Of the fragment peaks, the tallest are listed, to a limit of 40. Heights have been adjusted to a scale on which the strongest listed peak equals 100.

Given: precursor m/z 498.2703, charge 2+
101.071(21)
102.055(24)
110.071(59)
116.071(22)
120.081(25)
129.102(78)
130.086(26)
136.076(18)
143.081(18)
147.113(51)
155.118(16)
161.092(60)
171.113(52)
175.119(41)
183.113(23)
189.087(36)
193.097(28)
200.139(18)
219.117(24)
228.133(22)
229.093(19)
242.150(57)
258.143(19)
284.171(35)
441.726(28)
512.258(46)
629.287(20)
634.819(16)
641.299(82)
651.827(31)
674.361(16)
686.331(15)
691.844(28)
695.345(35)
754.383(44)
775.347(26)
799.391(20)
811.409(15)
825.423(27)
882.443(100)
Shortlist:
- IGALEEAHR (confidence 90%)
Modifications: none; Share of listed intensity explained: 42%; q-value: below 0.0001; Precursor neutral mass: 994.526 Da
Interpreted peaks:
- 175.119: y1
- 512.258: y4
- 641.299: y5
- 754.383: y6
- 825.423: y7
- 882.443: y8
- 441.726: y8++
- 171.113: b2
- 242.150: b3
- 102.055: immonium E
- 110.071: immonium H

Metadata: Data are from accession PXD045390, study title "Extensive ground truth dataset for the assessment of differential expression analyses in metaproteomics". Proteins were proteolysed with trypsin. These are HCD spectra acquired on Orbitrap Exploris 480.